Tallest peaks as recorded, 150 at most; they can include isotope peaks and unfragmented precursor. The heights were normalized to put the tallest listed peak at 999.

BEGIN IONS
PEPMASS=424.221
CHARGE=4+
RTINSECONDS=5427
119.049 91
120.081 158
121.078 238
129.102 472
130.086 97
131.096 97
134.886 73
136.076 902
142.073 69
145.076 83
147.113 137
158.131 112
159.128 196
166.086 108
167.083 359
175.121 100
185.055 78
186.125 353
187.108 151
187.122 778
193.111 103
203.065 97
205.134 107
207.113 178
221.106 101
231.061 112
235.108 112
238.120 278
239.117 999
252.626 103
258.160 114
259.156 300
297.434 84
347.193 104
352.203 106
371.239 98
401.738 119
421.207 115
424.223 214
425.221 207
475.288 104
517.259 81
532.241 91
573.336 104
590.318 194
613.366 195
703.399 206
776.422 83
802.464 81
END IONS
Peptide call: YKEQIDDVLDKAEK, confident
Mods: none | Formula: C74H120N18O27 | Matched intensity: 31% | Bonds covered: 7 of 13 | Species: Physcomitrium patens | Order not shown by the fragments: Y1-E3, Q4-D7, A12-E13
What each peak is: immonium Y (136.076), y1-H2O (129.102), parent^4 (424.223), y6 (703.399), y5 (590.318), y1 (147.113), y7^2 (401.738), b3 (421.207), y6^2 (352.203), y4 (475.288), y3 (347.193), y1-NH3 (130.086), b4-NH3 (532.241), y7 (802.464)

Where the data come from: The sample was taken from Physcomitrium patens. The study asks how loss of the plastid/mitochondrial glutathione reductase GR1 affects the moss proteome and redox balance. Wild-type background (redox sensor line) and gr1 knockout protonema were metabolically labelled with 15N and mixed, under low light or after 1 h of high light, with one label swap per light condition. 15N metabolic labelling of protonema, mill homogenisation, SDS extraction, FASP tryptic digestion; nanoLC C18 50 cm gradient on Q Exactive Plus, positive mode, top-12 HCD data-dependent acquisition. Protein digestion was performed with trypsin. The fragments were produced by HCD.